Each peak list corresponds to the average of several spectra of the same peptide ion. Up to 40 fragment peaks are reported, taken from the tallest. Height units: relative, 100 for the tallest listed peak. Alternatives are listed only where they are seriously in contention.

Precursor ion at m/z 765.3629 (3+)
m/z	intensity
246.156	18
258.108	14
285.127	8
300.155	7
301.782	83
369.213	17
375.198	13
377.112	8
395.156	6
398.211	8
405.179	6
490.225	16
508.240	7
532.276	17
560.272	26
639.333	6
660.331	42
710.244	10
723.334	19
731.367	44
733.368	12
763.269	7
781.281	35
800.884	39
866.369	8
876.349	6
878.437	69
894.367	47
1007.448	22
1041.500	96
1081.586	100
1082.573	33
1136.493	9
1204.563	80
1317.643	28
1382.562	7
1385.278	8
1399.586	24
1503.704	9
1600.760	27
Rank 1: S(ph)VGKLEPGELYYFAGIDEAR [secure, 99%]
Calculated mass: 2293.0668 Da; Explained intensity: 52%; Backbone bonds with an ion: 11 of 19
Annotated peaks:
246.156	18	y(2)
258.108	14	none
285.127	8	none
300.155	7	GEL internal
301.782	83	none
369.213	17	none
375.198	13	y(3)
377.112	8	none
395.156	6	none
398.211	8	none
405.179	6	none
490.225	16	y(4)
508.240	7	none
532.276	17	none
560.272	26	PGELY internal
639.333	6	none
660.331	42	y(6)
710.244	10	none
723.334	19	PGELYY internal
731.367	44	y(7)
733.368	12	b(13)-98^2
763.269	7	none
781.281	35	none
800.884	39	y(14)^2
866.369	8	none
876.349	6	none
878.437	69	y(8)
894.367	47	none
1007.448	22	none
1041.500	96	y(9)
1081.586	100	none
1082.573	33	none
1136.493	9	none
1204.563	80	y(10)
1317.643	28	y(11)
1382.562	7	none
1385.278	8	none
1399.586	24	none
1503.704	9	y(13)
1600.760	27	y(14)

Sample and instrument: Species: Escherichia coli. Precursors were fragmented using HCD.